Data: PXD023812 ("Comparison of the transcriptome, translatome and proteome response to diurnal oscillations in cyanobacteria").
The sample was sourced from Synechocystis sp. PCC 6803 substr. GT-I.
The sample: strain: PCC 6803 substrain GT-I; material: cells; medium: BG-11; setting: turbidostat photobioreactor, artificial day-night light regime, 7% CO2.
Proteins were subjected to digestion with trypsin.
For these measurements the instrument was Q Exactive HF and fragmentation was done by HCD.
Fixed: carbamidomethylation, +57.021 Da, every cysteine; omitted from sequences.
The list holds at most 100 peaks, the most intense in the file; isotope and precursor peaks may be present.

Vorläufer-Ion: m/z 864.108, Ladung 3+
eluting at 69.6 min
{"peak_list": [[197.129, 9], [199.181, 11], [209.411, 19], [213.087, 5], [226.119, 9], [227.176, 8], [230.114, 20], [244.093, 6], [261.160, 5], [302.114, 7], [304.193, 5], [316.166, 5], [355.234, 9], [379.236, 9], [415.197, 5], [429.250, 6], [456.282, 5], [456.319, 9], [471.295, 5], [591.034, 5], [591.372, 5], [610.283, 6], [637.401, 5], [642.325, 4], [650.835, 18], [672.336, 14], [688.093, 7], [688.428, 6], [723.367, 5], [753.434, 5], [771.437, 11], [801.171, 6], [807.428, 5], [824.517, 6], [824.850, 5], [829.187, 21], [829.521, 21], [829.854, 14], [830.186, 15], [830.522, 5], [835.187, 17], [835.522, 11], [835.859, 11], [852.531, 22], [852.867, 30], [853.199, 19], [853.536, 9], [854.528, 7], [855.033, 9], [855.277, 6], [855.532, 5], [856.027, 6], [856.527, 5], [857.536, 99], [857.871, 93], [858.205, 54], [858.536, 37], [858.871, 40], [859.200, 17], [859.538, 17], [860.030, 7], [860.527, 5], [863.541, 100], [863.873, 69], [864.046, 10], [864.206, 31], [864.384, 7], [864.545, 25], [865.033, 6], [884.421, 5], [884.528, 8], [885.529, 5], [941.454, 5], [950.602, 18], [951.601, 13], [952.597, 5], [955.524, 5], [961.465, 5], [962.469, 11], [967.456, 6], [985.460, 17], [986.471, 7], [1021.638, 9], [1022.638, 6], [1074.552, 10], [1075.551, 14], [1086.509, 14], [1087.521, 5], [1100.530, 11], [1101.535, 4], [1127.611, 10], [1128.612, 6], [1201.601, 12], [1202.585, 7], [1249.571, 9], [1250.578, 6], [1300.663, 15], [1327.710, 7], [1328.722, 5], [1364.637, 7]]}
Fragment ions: 1100.530 (y9); 1364.637 (y11 +YT); 227.176 (b2 +IL); 355.234 (b3 +Q); 456.282 (b4 +T); 771.437 (b7 +PAF); 884.528 (b8 +L); 1127.611 (b11 +AGD); 753.434 (b7-H2O); 199.181 (a2); 856.527 (a8); 885.529 (b8 isotope); 1101.535 (y9 isotope); 1128.612 (b11 isotope)
Best hit: ILQTPAFLAGDVYTN[+0.9840]FIEEHLTP, probability 0.85
Modifications: deamidation on N15; Formula: C121H180N26O37; Calculated monoisotopic mass: 2589.3003 Da; Share of listed intensity explained: 8%; Cleavages seen: 8 of 22; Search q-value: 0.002; Protein's organism: Synechocystis sp.; Observed mass: 2589.302 Da